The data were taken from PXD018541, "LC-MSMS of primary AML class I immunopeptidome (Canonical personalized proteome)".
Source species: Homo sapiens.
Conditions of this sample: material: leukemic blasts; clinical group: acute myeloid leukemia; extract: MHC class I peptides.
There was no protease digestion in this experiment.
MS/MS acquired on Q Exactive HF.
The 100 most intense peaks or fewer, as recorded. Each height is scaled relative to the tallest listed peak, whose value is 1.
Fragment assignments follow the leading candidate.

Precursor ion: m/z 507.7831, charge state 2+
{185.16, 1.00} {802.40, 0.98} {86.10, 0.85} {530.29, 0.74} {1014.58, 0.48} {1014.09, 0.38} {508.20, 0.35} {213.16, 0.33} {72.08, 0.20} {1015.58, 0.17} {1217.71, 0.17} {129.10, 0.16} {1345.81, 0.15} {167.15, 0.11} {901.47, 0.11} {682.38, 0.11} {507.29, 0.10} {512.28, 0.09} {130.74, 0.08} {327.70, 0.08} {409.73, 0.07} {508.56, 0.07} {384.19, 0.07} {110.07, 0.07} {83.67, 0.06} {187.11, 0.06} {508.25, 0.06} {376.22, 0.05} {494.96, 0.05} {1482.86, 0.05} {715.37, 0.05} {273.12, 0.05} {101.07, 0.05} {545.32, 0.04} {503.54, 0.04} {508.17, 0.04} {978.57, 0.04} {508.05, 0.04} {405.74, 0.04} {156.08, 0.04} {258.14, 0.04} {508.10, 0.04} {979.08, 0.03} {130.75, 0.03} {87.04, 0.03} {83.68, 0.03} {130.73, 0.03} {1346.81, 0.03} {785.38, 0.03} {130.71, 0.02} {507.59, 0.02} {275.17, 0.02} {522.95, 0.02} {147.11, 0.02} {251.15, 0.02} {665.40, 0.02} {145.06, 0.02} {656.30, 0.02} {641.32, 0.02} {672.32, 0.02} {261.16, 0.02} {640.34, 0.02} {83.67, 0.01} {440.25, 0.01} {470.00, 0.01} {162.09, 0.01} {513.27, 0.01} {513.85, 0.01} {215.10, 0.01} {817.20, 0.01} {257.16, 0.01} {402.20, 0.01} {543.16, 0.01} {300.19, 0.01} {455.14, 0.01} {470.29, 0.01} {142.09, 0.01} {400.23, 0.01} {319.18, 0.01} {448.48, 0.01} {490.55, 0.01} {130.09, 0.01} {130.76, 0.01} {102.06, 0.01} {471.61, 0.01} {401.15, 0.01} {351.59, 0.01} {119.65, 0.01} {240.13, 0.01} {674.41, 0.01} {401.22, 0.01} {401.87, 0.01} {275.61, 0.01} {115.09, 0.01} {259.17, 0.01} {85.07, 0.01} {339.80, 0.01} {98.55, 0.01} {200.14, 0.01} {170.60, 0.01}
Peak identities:
72.08	imm(V)
86.10	imm(L/I)
101.07	imm(Q)
129.10	y1-H2O
130.09	y1-NH3
145.06	int. SG
147.11	y1
185.16	a2
187.11	int. VS
213.16	b2
257.16	y2-H2O
258.14	y2-NH3
273.12	int. SGQ
275.17	y2
300.19	b3
376.22	y3
384.19	int. QPGT
512.28	y5-H2O
513.27	y5-NH3
530.29	y5
640.34	y6-H2O
641.32	y6-NH3
715.37	y7
785.38	y8-NH3
802.40	y8
901.47	y9
Match: IVSGQPGTQK (prob. 99%)
Formula: C43H75N13O15
Theoretical neutral mass: 1013.5506 Da
Precursor mass error: +1.1 ppm
Explained intensity: 58%
Bonds covered: 7 of 9
Species: Homo sapiens
Measured neutral mass: 1013.552 Da
Order not fixed by the main ion series: G4-Q5, P6-G7